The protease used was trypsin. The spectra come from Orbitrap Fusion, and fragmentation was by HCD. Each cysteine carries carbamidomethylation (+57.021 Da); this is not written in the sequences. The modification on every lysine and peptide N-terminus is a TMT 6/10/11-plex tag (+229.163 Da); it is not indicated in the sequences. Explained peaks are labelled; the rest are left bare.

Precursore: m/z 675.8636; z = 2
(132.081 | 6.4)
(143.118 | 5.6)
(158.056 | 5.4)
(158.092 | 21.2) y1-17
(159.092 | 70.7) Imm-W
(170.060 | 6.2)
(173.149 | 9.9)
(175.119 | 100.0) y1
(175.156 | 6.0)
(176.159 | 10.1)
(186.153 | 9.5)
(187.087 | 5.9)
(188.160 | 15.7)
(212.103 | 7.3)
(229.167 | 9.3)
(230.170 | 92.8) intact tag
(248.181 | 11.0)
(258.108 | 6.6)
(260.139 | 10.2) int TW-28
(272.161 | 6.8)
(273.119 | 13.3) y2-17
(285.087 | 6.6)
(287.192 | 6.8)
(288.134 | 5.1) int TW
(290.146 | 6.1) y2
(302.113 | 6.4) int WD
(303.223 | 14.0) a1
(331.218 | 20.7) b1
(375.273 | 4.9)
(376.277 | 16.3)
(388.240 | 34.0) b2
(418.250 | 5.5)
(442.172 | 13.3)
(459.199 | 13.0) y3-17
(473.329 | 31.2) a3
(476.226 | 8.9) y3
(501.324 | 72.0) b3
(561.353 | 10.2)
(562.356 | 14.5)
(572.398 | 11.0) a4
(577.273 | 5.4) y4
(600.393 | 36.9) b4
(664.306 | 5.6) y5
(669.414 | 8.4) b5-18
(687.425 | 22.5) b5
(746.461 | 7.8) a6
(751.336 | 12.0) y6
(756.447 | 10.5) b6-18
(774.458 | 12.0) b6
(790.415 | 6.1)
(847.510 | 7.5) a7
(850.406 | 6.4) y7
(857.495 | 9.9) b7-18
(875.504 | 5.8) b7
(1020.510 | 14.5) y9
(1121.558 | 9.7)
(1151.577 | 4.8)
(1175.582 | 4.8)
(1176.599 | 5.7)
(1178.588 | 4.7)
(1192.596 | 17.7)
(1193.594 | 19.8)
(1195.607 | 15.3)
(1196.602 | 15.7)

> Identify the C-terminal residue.
Arginine (R).

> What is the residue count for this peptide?
The peptide has 10 residues.

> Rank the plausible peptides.
1) TGLVSSTWDR, probability 0.99

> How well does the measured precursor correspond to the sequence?
Since the calculated m/z is 675.8644, the error works out to -1.2 ppm.

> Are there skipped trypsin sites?
The peptide contains none.